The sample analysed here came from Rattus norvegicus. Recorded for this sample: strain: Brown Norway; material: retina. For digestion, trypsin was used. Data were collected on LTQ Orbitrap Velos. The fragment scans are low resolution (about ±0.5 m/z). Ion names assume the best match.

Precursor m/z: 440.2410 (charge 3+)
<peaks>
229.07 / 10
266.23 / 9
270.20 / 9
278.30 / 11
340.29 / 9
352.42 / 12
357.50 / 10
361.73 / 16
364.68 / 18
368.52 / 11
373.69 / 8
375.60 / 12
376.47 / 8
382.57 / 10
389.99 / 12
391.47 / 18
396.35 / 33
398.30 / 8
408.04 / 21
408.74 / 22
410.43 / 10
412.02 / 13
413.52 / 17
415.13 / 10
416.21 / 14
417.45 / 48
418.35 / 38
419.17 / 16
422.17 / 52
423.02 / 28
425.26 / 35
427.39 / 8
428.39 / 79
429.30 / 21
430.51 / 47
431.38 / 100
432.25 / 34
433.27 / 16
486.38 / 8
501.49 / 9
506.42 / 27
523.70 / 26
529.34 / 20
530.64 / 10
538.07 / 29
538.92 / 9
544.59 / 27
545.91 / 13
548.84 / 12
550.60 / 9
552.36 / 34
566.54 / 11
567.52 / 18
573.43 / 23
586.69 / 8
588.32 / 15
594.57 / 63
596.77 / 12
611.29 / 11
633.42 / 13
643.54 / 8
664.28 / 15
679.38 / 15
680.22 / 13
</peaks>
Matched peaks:
| m/z | ion |
|---|---|
| 486.38 | y4 |
| 573.43 | y5 |
| 588.32 | b6 |
| 373.69 | b8^2+ |
| 417.45 | b9^2+ |
Rank 1: RATTSASASPTLR
Confidence: tentative